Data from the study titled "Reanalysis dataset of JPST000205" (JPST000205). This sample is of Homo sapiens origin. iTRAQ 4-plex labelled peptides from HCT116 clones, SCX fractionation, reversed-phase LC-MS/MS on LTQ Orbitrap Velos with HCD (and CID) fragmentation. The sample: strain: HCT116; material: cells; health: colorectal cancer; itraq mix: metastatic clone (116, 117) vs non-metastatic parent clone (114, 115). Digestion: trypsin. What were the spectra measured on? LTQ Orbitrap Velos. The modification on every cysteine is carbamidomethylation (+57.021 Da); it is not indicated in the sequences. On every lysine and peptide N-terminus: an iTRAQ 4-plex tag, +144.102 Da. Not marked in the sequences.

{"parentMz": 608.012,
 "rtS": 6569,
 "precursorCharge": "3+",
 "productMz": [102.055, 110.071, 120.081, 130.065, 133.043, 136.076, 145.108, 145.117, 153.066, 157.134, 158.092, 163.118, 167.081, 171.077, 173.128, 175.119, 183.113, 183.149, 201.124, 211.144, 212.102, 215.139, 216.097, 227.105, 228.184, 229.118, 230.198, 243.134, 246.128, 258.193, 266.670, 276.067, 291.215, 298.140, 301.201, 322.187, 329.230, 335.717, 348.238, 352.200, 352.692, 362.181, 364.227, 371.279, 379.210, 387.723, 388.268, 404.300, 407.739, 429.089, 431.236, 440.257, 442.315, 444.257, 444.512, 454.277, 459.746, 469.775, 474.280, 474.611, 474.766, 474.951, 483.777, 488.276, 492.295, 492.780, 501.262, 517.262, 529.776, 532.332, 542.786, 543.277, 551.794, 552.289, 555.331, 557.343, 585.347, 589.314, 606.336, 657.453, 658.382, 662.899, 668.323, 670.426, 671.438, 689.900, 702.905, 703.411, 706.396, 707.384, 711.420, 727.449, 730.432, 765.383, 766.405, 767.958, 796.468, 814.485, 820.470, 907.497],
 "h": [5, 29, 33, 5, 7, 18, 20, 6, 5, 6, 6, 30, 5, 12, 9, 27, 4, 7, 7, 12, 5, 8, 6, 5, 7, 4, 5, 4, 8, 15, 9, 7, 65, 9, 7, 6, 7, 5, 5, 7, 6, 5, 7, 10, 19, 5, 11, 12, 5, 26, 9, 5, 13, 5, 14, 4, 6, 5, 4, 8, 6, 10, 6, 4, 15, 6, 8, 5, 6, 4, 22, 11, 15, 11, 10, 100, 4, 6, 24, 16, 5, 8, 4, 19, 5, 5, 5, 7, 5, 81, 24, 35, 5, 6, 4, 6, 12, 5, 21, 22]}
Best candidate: LIADLGSTSITNLGFR
Certainty: high, 99%
Alternative assignments: none close
Calculated mass: 1821.0118 Da
Share of listed intensity explained: 40%
Backbone bonds with an ion: 15 of 15
From protein: Protein FAM3C (FAM3C, Q92520)
Observed mass: 1821.014 Da
Residues whose order the peaks leave open: none
What each peak is:
175.12: y1 +R
322.19: y2 +F
379.21: y3 +G
492.30: y4 +L
606.34: y5 +N
707.38: y6 +T
820.47: y7 +I
907.50: y8 +S
258.19: b1 +L
371.28: b2 +I
442.32: b3 +A
557.34: b4 +D
670.43: b5 +L
727.45: b6 +G
814.49: b7 +S
158.09: y1-17
362.18: y3-17
474.28: y4-18
589.31: y5-17
796.47: b7-18
230.20: a1
120.08: imm F